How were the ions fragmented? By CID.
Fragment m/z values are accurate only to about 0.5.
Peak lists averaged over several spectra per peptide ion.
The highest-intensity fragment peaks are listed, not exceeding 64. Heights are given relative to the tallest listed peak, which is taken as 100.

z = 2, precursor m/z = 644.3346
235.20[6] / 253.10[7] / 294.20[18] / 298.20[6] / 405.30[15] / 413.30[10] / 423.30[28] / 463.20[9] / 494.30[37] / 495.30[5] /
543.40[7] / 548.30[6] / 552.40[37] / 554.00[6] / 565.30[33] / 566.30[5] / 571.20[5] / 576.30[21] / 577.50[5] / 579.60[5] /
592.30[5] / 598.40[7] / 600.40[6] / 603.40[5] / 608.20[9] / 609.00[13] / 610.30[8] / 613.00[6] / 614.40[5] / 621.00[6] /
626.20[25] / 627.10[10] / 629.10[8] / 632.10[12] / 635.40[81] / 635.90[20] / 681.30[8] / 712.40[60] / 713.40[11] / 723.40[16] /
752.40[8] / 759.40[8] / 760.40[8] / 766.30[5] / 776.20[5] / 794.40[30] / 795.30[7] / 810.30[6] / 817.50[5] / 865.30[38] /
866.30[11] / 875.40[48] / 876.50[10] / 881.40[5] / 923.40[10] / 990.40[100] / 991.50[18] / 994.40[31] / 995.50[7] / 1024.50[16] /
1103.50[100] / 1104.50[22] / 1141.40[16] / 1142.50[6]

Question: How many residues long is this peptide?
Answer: Peptide length = 11 residues.

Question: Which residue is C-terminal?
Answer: K, lysine.

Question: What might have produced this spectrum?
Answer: ALIDYFAAEFK, very strong, 99%

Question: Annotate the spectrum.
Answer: 294.20 y2; 423.30 y3; 494.30 y4; 565.30 y5; 712.40 y6; 875.40 y7; 990.40 y8; 1103.50 y9; 552.40 y9(2+); 609.00 y10(2+); 298.20 b3; 413.30 b4; 576.30 b5; 723.40 b6; 794.40 b7; 865.30 b8; 994.40 b9; 405.30 y3-H2O; 635.40 precursor-H2O(2+); 495.30 y4+i; 566.30 y5+i; 713.40 y6+i; 795.30 b7+i; 866.30 b8+i; 876.50 y7+i; 991.50 y8+i; 995.50 b9+i; 1104.50 y9+i

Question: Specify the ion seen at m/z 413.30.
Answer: The peak at m/z 413.30 comes from b4, that is, the first 4 residues (ALID), charge 1+.

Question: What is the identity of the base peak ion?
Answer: It is y9 at m/z 1103.50: the last 9 residues (IDYFAAEFK), charge 1+.

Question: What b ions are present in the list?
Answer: b3, b4, b5, b6, b7, b8 and b9.

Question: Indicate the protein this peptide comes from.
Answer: Heat shock protein homolog pss1 (pss1, O59838), residues 242 to 252.